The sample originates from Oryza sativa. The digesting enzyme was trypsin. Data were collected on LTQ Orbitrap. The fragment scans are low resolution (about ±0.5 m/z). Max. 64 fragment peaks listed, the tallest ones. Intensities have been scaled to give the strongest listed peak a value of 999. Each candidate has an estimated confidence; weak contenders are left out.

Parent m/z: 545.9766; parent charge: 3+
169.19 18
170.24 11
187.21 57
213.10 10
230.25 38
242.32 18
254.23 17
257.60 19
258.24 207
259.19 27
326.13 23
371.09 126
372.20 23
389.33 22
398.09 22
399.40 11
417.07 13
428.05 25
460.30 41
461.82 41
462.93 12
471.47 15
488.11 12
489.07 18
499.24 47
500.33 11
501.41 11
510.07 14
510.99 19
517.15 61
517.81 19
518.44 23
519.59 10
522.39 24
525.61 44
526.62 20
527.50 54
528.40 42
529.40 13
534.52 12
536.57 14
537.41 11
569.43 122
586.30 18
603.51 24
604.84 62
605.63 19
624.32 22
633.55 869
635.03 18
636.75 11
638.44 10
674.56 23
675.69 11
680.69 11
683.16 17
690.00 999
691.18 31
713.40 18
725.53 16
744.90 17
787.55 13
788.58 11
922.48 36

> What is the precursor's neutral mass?
1634.908 Da [(m/z − 1.00728) × 3].

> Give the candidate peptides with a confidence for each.
AWLGASQPPHVVVFK
Assignment confidence: confident, 99%
Alternatives: n/a

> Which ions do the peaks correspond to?
690.00 y13++ | 633.55 y12++ | 258.24 b2 | 371.09 b3 | 569.43 y10++ | 604.84 y11++ | 499.24 b5 | 525.61 y9++ | 461.82 y8++ | 922.48 y8 | 428.05 b4 | 522.39 y14+++ | 372.20 b3 isotope | 624.32 y12-H2O++ | 500.33 b5 isotope

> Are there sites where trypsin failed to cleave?
Zero.

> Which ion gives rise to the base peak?
Ion y13++ is the peak at m/z 690.00: the last 13 residues (LGASQPPHVVVFK), charge 2+.